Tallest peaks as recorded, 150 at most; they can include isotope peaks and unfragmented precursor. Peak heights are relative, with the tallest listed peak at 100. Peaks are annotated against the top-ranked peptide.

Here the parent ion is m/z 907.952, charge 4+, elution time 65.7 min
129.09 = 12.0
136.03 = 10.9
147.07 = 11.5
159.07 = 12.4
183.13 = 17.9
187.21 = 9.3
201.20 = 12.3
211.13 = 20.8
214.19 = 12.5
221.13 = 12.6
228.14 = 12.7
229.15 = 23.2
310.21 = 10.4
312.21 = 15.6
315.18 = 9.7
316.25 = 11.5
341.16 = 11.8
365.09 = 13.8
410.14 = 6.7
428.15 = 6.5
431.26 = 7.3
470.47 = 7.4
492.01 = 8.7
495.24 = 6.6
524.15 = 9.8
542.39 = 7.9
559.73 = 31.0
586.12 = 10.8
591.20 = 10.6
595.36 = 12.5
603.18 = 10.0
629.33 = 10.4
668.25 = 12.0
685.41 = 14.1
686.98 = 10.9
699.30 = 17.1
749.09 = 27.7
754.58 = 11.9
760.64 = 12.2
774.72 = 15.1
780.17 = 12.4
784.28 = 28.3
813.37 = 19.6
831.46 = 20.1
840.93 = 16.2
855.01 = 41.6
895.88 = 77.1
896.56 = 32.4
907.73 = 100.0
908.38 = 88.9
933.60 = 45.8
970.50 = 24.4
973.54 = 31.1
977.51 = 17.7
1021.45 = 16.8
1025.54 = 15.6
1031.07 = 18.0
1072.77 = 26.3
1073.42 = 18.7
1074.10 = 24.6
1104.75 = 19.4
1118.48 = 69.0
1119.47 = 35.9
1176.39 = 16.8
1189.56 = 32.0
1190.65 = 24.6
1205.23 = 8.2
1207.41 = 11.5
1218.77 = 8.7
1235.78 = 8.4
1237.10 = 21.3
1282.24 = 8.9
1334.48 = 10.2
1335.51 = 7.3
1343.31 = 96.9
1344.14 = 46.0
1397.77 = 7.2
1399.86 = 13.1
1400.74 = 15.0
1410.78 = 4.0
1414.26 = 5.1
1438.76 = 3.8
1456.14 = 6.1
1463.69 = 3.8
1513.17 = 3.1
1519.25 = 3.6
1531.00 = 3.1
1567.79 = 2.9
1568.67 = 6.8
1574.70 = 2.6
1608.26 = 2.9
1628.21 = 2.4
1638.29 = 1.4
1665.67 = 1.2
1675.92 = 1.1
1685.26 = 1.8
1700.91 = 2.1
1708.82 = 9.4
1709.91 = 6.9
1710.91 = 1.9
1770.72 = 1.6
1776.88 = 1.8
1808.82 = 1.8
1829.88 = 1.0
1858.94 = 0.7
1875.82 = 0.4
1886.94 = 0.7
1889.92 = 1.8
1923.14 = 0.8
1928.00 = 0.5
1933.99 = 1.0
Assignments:
| m/z | ion |
|---|---|
| 147.07 | y1 +K |
| 365.09 | y3 +SM |
| 183.13 | y3^2+ |
| 1021.45 | y9 |
| 1118.48 | y10 +P |
| 559.73 | y10^2+ |
| 1189.56 | y11 +A |
| 595.36 | y11^2+ |
| 1708.82 | y16 |
| 855.01 | y16^2+ |
| 686.98 | y19^3+ +IHV |
| 1073.42 | y20^2+ +S |
| 1237.10 | y23^2+ +TNI |
| 1343.31 | y25^2+ +PD |
| 895.88 | y25^3+ |
| 1399.86 | y26^2+ +L |
| 933.60 | y26^3+ |
| 1463.69 | y27^2+ +Q |
| 1513.17 | y28^2+ +V |
| 1700.91 | y33^2+ |
| 229.15 | b2 +LD |
| 316.25 | b3 +S |
| 831.46 | b9 |
| 1074.10 | b21^2+ |
| 1397.77 | b28^2+ |
| 129.09 | y1-H2O |
| 211.13 | b2-H2O |
| 685.41 | b8-H2O |
| 813.37 | b9-H2O |
| 201.20 | a2 |
| 1119.47 | y10 isotope |
| 1190.65 | y11 isotope |
| 1709.91 | y16 isotope |
What it could be:
  LDSSGGSVQLPDTNISIHVPEGHVAPGETQQISMK - secure, 99%
Molecular formula: C154H250N44O55S | Calculated monoisotopic mass: 3627.7839 Da | Explained intensity: 45% | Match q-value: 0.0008 | Measured neutral mass: 3627.779 Da | Stretches of unproven order: L1-D2, S4-S7, P11-D12, T13-I15, I17-V19, P20-E21, G22-V24, G27-E28, T29-I32, S33-M34

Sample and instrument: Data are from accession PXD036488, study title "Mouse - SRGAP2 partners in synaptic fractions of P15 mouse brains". The biological source of the sample is Mus musculus. Experimental condition: strain: Swiss; material: brain synaptic membrane fraction; time: postnatal day 15; extract: co-immunoprecipitation, on-bead tryptic digest. The protease used was trypsin. Fragmentation: HCD; instrument: Orbitrap Fusion. MS2 resolution: low (0.5 m/z tolerance).